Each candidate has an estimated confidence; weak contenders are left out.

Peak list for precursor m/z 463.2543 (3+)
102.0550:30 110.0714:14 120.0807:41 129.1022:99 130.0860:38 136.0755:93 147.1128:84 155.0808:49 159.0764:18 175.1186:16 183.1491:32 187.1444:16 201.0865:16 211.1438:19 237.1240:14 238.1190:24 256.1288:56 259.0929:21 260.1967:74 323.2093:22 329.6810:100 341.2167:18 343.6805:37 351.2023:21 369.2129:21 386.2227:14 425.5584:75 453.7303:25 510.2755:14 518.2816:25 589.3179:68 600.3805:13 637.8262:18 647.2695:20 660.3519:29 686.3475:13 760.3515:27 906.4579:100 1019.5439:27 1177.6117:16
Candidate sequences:
  LPGTIYT(-18.01)AAEEIK | strong, 90%
Formula: C64H102N14O20
Calculated monoisotopic mass: 1386.7395 Da
Cleavages seen: 9 of 12
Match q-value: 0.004
Protein's organism: Bos taurus
Fragment matches: 147.1128: y1 +K, 260.1967: y2 +I, 518.2816: y4 +EE, 589.3179: y5 +A, 660.3519: y6 +A, 906.4579: y8 +YT(-18.01), 453.7303: y8^2, 1019.5439: y9 +I, 510.2755: y9^2, 1177.6117: y11 +GT, 637.8262: y12^2 +P, 425.5584: y12^3, 211.1438: b2 +LP, 369.2129: b4 +GT, 129.1022: y1-H2O, 130.0860: y1-NH3, 351.2023: b4-H2O, 183.1491: a2, 341.2167: a4, 155.0808: internal PG, 159.0764: internal GT, 201.0865: internal AE, 238.1190: internal PGT-H2O, 256.1288: internal PGT, 259.0929: internal EE, 102.0550: imm. E, 136.0755: imm. Y

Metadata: The sample was taken from Bos taurus. Sample conditions: strain: German Holstein; material: kidney cortex and medulla; medium: total mixed ration, 15% crude protein. Peptides were produced with trypsin as the protease. Note that the instrument was Q Exactive HF.